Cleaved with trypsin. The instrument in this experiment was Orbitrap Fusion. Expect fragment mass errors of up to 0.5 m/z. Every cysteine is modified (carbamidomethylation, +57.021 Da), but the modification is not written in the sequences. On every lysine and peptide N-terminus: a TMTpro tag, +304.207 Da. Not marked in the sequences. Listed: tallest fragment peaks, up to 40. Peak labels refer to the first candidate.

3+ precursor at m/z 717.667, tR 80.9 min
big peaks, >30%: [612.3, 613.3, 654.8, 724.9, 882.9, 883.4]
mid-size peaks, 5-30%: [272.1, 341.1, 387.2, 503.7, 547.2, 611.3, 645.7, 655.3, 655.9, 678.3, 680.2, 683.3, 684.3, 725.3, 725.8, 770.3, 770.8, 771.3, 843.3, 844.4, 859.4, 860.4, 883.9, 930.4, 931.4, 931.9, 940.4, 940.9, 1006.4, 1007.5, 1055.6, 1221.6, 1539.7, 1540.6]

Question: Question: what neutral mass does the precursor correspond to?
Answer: A neutral mass of 2149.979 Da follows from (m/z − 1.00728) × 3.

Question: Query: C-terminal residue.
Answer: That is arginine (R).

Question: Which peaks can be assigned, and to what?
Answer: 272.1 [y2]; 387.2 [y3]; 503.7 [b5^2+]; 547.2 [b6^2+]; 611.3 [b7^2+]; 612.3 [y6]; 613.3 [y6 13C]; 645.7 [b8-H2O^2+]; 654.8 [b8^2+]; 678.3 [b3-H2O]; 683.3 [y7]; 684.3 [y7 13C]; 770.3 [b10^2+]; 843.3 [y8]; 844.4 [y8 13C]; 859.4 [b4]; 860.4 [b4 13C]; 882.9 [b13^2+]; 930.4 [y9]; 931.4 [b14-H2O^2+]; 940.4 [b14^2+]; 1006.4 [b5]; 1007.5 [b5 13C]; 1221.6 [b7]; 1539.7 [b10]; 1540.6 [b10 13C]

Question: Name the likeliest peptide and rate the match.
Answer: FDEYFSQSCAPGADPR (99%)

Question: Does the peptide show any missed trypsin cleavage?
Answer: It has none.

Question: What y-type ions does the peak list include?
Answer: y2, y3, y6, y7, y8 and y9.

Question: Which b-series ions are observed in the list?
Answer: b4, b5, b6, b7, b8, b10, b13 and b14.